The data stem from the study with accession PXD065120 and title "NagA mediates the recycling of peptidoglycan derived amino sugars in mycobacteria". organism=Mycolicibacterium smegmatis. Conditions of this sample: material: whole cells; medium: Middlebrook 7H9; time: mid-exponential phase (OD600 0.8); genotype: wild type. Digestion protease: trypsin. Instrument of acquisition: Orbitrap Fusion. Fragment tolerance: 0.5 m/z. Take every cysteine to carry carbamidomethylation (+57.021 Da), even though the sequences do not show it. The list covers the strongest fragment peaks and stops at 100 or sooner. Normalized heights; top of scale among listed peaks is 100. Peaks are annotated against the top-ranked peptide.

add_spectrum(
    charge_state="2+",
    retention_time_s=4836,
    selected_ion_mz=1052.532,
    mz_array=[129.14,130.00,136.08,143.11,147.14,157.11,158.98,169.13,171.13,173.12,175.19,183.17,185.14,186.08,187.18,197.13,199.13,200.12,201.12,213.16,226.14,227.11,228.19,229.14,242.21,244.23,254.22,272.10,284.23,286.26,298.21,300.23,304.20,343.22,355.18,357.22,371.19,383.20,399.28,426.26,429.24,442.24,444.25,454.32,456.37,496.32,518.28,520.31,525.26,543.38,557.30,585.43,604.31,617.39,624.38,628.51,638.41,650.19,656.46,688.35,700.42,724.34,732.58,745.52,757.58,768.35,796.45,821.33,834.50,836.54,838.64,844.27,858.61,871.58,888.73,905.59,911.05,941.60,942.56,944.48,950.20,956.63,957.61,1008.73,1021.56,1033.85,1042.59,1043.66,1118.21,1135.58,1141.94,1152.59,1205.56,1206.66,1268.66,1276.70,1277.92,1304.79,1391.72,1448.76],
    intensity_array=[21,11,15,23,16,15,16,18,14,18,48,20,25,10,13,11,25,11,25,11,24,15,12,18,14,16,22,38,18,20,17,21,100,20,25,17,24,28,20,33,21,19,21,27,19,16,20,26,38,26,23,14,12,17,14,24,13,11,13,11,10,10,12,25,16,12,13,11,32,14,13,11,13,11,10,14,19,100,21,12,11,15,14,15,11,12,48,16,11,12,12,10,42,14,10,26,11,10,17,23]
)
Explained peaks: 175.19 y1 +R; 304.20 y2 +E; 518.28 y4 +VD; 617.39 y5 +V; 688.35 y6 +A; 745.52 y7 +G; 941.60 y9 +PV; 1042.59 y10 +T; 1205.56 y11 +Y; 1276.70 y12 +A; 1391.72 y13 +D; 1448.76 y14 +G; 143.11 b2 +AA; 272.10 b3 +E; 371.19 b4 +V; 543.38 b6 +TA; 656.46 b7 +L; 157.11 y1-H2O; 254.22 b3-H2O; 454.32 b5-H2O; 525.26 b6-H2O; 638.41 b7-H2O; 244.23 a3; 343.22 a4; 444.25 a5; 628.51 a7; 136.08 immonium Y; 942.56 y9 iso1; 1206.66 y11 iso1
Suggested sequence: AAEVTALGDAYTPVGAVVDER (confidence 99%)
Theoretical neutral mass: 2103.0484 Da; Share of listed intensity explained: 43%; Cleavages seen: 16 of 20; From protein: Phosphogluconate dehydratase (edd, A0QP89)